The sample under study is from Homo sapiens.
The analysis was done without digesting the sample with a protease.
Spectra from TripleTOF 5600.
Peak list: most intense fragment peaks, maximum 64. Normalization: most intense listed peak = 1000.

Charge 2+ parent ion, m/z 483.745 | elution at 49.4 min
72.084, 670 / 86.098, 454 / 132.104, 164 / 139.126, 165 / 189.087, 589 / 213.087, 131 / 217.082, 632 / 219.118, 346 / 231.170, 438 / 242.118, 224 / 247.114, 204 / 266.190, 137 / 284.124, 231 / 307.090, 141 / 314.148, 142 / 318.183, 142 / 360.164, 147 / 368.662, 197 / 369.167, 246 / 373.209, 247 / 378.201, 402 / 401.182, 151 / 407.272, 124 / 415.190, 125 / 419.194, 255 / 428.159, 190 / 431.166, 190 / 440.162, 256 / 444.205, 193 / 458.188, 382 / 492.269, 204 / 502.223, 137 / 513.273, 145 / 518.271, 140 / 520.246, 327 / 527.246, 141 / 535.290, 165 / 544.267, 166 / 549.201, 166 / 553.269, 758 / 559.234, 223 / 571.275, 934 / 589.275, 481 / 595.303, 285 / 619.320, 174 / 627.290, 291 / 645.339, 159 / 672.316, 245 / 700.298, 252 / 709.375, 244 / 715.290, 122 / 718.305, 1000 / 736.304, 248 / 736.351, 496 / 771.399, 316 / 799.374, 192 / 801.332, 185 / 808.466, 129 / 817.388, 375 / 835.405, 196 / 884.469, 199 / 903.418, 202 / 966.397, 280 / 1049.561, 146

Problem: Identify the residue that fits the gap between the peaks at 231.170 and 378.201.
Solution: Gap 147.031: methionine (M) with oxidation, residue mass 147.035.

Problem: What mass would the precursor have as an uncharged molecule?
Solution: In daltons, 965.475, from (m/z − 1.00728) × 2.

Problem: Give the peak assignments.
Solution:
y(1) +L: 132.10
y(2) +V: 231.17
y(3) +M[+15.9949]: 378.20
b(2) +SE: 217.08
b(6): 589.28
b(7) +M[+15.9949]: 736.30
b(8) +V: 835.41
b(5)-18: 458.19
b(6)-18: 571.28
b(7)-64: 672.32
b(7)-18: 718.31
b(8)-18: 817.39
a(2): 189.09
TGTL internal: 373.21
GTLM[+15.9949] internal: 419.19
immonium L/I: 86.10

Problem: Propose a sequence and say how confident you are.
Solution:
1. SETGTLM[+15.9949]VL | 0.98